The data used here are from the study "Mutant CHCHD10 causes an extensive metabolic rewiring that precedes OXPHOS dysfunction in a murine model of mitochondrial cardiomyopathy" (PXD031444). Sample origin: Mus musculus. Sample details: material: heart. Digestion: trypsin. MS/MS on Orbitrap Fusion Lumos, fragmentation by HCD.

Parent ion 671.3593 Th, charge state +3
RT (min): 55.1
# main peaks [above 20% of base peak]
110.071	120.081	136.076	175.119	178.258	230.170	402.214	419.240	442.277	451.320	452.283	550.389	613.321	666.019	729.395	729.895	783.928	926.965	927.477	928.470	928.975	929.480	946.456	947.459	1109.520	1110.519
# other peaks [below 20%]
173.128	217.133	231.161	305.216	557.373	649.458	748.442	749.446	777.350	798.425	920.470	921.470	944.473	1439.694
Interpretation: [+304.2071]-RILTDYGFEGHPFR
Confidence in the match: 90%
Close rivals: none in contention
PTMs: a TMTpro tag on the N-terminus | Calculated monoisotopic mass: 2011.0600 Da | Error: -2.0 ppm | Matched intensity: 37% | Cleavages seen: 6 of 13 | Protein match: NADH dehydrogenase [ubiquinone] iron-sulfur protein 3, mitochondrial (Ndufs3, Q9DCT2) | Stretches of unproven order: I2-D5, G7-E9, G10-H11, P12-F13
Peaks accounted for: 110.071 = Imm-H, 120.081 = Imm-F, 136.076 = Imm-Y, 175.119 = y1, 231.161 = b1(2+), 305.216 = whole tag, 402.214 = y3-NH3, 419.240 = y3, 452.283 = b5(2+), 557.373 = b2-NH3, 613.321 = y5, 946.456 = y8, 1109.520 = y9